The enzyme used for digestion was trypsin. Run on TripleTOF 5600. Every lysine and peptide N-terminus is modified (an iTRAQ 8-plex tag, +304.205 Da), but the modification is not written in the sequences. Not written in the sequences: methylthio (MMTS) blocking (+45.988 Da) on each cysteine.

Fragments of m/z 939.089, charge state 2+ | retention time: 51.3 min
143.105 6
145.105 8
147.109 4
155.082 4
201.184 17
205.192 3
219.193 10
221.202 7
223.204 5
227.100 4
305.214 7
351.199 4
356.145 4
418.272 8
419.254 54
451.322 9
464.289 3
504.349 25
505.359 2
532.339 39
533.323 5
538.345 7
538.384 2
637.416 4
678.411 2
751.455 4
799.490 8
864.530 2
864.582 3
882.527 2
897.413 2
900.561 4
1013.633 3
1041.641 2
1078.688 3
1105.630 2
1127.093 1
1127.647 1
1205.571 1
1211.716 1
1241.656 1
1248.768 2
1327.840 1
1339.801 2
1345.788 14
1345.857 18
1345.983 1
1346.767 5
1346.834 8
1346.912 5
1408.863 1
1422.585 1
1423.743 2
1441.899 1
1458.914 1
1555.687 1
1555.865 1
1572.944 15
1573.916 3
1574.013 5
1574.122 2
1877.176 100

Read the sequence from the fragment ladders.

For precursor m/z 939.089 and charge 2+: neutral mass 1876.163 Da.

The y-ion series, read from the C-terminus, with a start of 19.018 (water plus a proton):
y1 451.322: +432.304 = K(+304.21)
y2 538.345: +87.023 = S
y3 637.416: +99.071 = V
y4 751.455: +114.039 = N
y5 864.530: +113.075 = L/I
y ion 1248.768: +384.238 = residues not identified by this step
y ion 1458.914: +210.146 = a gap that may be L/I + P (this step gives no order)
MH+ exceeds the last y ion by 418.26, corresponding to N with the terminal +304.21

From a start of one proton (1.007), the b ions read from the N-terminal end:
b1 419.254: +418.247 = N with the terminal +304.21
b2 532.339: +113.085 = L/I
b ion 799.490: +267.151 = residues not identified by this step
b ion 1013.633: +214.143 = a gap that may be L/I + T (this step gives no order)

Between the cleavages of b 532.339 and y 1248.768, by the precursor mass: 97.07 = P
Between the cleavages of b 799.490 and y 1248.768, by the precursor mass: 170.08 = residues not identified by this step

Combined: NLP[170.08 Da][214.143 Da]LNVSK. These steps give only the mass of each gap. L stands for leucine or isoleucine, which have the same mass.

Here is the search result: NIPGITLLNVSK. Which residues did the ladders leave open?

The gap of 170.08 is GI, calculated 170.106.
The gap of 214.143 is TL, calculated 214.132.
Total: 1876.161 Da calculated, 1876.163 Da from the precursor.

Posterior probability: 99%
Fragment assignments: 451.322 (y1+), 538.345 (y2+), 637.416 (y3+), 751.455 (y4+), 864.530 (y5+), 1078.688 (y7+), 1248.768 (y9+), 1345.857 (y10+), 1458.914 (y11+), 419.254 (b1+), 532.339 (b2+), 799.490 (b5+), 900.561 (b6+), 1013.633 (b7+), 1339.801 (b10+), 1327.840 (y10-H2O+), 1441.899 (y11-NH3+), 882.527 (b6-H2O+), 1408.863 (b11-H2O+), 504.349 (a2+), 305.214 (intact tag)